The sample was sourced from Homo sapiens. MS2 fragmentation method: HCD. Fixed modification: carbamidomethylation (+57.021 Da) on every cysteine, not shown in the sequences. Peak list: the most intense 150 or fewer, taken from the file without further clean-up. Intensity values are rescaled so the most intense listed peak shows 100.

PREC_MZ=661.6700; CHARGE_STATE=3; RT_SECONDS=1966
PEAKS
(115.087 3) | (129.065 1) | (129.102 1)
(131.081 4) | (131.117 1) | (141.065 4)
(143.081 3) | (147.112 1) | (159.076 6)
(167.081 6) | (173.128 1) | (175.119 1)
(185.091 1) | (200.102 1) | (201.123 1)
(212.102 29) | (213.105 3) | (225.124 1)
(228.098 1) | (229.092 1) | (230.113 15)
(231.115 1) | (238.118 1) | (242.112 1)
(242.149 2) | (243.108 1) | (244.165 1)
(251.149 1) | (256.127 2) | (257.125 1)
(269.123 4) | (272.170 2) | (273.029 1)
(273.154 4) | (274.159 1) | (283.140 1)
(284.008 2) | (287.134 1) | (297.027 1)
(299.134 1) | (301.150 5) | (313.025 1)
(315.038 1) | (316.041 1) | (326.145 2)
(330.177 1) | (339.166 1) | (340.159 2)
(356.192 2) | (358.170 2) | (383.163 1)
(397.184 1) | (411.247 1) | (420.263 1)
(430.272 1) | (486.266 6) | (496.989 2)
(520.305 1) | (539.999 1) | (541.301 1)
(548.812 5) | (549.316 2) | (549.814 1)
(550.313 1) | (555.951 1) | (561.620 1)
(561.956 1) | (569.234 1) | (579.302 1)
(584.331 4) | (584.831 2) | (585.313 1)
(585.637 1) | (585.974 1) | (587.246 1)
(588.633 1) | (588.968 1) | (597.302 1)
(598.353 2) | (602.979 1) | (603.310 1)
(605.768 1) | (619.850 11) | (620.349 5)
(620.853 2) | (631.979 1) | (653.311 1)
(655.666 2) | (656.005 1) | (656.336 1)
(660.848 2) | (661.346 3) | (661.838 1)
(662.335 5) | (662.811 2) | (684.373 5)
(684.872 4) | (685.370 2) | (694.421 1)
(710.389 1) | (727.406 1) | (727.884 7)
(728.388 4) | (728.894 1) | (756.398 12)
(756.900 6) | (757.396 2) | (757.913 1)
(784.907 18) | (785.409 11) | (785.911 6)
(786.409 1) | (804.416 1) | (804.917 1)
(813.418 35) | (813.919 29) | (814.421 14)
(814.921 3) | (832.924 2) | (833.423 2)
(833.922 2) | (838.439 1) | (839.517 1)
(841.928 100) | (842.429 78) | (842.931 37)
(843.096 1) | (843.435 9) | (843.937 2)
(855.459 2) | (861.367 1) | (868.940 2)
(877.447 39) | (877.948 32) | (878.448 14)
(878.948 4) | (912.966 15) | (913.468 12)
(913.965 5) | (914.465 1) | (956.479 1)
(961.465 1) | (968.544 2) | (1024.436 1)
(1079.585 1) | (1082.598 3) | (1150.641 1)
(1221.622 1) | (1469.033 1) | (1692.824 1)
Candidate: ASAAGGGGSEAAGAEQALVRPR
Assignment confidence: high
Also possible: nothing close
Modified residues: none
Molecular formula: C80H135N29O30
Precursor error: -2.4 ppm
Cleavages seen: 16 of 21
From protein: Tumor suppressor candidate 2 (TUSC2, O75896)
Taxon: Homo sapiens
Observed mass: 1981.988 Da
Order not shown by the fragments: A14-E15, Q16-R20
Identified fragments: y1 (175.119) | y2 (272.170) | y7 (839.517) | y7 2+ (420.263) | y9 2+ (520.305) | y10 2+ (548.812) | y11 2+ (584.331) | y12 2+ (619.850) | y13 2+ (684.373) | y14 2+ (727.884) | y15 2+ (756.398) | y16 2+ (784.907) | y17 2+ (813.418) | y18 2+ (841.928) | y19 2+ (877.447) | y20 2+ (912.966) | y21 2+ (956.479) | b2 (159.076) | b3 (230.113) | b4 (301.150) | b5 (358.170) | y3-NH3 (411.247) | y10-NH3 (1079.585) | y17-H2O 2+ (804.416) | y18-H2O 2+ (832.924) | y19-NH3 2+ (868.940) | b2-H2O (141.065) | b3-H2O (212.102) | b4-H2O (283.140) | b5-H2O (340.159) | b6-H2O (397.184) | a2 (131.081) | a4 (273.154) | a5 (330.177) | parent-H2O 3+ (655.666) | int. AA-CO (115.087) | int. AG (129.065) | int. AA (143.081) | int. QA (200.102) | int. GGGG (229.092) | int. AGGG (243.108) | int. AAGG (257.125) | int. SAAG (287.134) | b3-H2O 13C (213.105) | b3 13C (231.115) | a4 13C (274.159) | y10 2+ 13C (549.316) | y10 2+ 13C2 (549.814) | y10 2+ 13C3 (550.313) | y11 2+ 13C (584.831) | y12 2+ 13C (620.349) | y12 2+ 13C2 (620.853) | parent-H2O 3+ 13C (656.005) | parent-H2O 3+ 13C2 (656.336) | y13 2+ 13C (684.872) | y13 2+ 13C2 (685.370) | y14 2+ 13C (728.388) | y14 2+ 13C2 (728.894) | y15 2+ 13C (756.900) | y15 2+ 13C2 (757.396) | y16 2+ 13C (785.409) | y16 2+ 13C2 (785.911) | y16 2+ 13C3 (786.409) | y17-H2O 2+ 13C (804.917) | y17 2+ 13C (813.919) | y17 2+ 13C2 (814.421) | y17 2+ 13C3 (814.921) | y18-H2O 2+ 13C (833.423) | y18-H2O 2+ 13C2 (833.922) | y18 2+ 13C (842.429) | y18 2+ 13C2 (842.931) | y18 2+ 13C3 (843.435) | y19 2+ 13C (877.948) | y19 2+ 13C2 (878.448) | y19 2+ 13C3 (878.948) | y20 2+ 13C (913.468) | y20 2+ 13C2 (913.965) | y20 2+ 13C3 (914.465)